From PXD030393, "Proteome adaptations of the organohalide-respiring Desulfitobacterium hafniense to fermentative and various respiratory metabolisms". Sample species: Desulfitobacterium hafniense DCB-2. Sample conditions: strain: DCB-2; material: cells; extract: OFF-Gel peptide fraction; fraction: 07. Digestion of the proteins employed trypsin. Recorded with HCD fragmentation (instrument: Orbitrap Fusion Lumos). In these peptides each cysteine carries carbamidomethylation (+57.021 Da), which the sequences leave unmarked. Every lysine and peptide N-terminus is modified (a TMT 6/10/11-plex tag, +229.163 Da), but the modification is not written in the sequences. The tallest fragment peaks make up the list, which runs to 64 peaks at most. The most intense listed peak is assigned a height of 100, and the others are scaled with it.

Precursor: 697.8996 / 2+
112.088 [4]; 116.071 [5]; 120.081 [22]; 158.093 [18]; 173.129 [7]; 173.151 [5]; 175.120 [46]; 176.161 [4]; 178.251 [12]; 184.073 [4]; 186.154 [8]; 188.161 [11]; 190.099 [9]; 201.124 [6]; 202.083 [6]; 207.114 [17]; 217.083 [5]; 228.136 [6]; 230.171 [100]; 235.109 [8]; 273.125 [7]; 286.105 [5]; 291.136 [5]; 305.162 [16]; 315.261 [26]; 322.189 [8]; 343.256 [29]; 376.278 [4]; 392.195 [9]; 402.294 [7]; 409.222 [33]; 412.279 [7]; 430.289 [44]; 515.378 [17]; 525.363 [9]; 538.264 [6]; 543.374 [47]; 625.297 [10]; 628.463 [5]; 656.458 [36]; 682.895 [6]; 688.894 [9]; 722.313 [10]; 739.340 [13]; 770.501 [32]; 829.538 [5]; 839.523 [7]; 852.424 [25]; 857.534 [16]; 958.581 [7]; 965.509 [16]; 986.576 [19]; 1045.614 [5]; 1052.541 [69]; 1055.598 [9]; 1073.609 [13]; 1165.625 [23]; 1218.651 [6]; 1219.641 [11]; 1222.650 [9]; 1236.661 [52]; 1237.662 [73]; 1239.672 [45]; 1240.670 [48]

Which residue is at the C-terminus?
R = arginine.

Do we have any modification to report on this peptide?
Nope.

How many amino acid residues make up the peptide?
It has 10 residues.

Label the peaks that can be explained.
112.088 Imm-R-NH3, 120.081 Imm-F, 158.093 y1-NH3, 173.129 int. SI-CO, 175.120 y1, 184.073 int. NS-H2O, 201.124 int. SI, 202.083 int. NS, 207.114 int. SF-CO, 217.083 int. SE, 228.136 int. LN, 230.171 whole tag, 235.109 int. SF, 305.162 y2-NH3, 315.261 a1, 322.189 y2, 343.256 b1, 392.195 y3-NH3, 402.294 a2, 409.222 y3, 412.279 b2-H2O, 430.289 b2, 515.378 a3, 525.363 b3-H2O, 538.264 y4, 543.374 b3, 625.297 y5, 628.463 a4, 656.458 b4, 688.894 precursor-H2O++, 722.313 y6-NH3, 739.340 y6, 770.501 b5, 829.538 a6, 839.523 b6-H2O, 852.424 y7, 857.534 b6, 958.581 a7, 965.509 y8, 986.576 b7, 1045.614 a8, 1052.541 y9, 1055.598 b8-H2O, 1073.609 b8

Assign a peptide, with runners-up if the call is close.
LSILNSESFR
Assignment confidence: high, 99%
Other contenders: none found

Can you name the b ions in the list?
b1, b2, b3, b4, b5, b6, b7 and b8.

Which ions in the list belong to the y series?
y1, y2, y3, y4, y5, y6, y7, y8 and y9.

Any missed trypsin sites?
None present.

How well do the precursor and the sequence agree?
A theoretical m/z of 697.8957 puts the error at +5.6 ppm.